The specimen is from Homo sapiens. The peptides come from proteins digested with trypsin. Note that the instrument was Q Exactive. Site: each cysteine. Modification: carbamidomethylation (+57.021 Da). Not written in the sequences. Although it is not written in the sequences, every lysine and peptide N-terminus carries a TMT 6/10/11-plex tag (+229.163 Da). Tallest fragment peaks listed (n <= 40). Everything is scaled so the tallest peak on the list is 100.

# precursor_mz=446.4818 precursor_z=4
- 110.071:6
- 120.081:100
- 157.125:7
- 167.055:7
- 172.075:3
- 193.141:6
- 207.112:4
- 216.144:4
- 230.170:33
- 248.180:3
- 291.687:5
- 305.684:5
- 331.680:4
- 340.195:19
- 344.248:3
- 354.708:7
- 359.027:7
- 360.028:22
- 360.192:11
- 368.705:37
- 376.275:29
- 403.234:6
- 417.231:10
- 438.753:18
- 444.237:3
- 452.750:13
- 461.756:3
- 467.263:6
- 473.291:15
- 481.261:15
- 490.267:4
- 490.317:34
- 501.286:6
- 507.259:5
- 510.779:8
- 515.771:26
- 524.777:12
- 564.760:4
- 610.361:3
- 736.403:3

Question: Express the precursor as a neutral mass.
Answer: 1781.898 Da, obtained as 4 × (m/z − 1.00728).

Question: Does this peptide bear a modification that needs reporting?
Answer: Yes, it is modified: phosphorylation on S4.

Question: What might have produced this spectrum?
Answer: RSHS(ph)GPAGSFNK
How sure: confident, 99%
Alternative assignments: none in contention

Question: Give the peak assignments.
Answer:
110.07 imm H
120.08 imm F
230.17 tag ion
305.68 b3++
340.20 b4-H3PO4++
368.71 b5-H3PO4++
376.28 y1
417.23 b6-H3PO4++
452.75 b7-H3PO4++
473.29 y2-NH3
481.26 b8-H3PO4++
490.32 y2
524.78 b9-H3PO4++
564.76 b9-H2O++
610.36 b3
736.40 b5-H3PO4

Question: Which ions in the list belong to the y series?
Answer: y1 and y2.

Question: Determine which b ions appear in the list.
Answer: b3.

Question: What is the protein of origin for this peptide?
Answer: ERBB receptor feedback inhibitor 1 (ERRFI1, Q9UJM3), residues 248 to 259.

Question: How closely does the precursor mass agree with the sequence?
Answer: By calculation the m/z is 446.4818, which means an error of +0.1 ppm.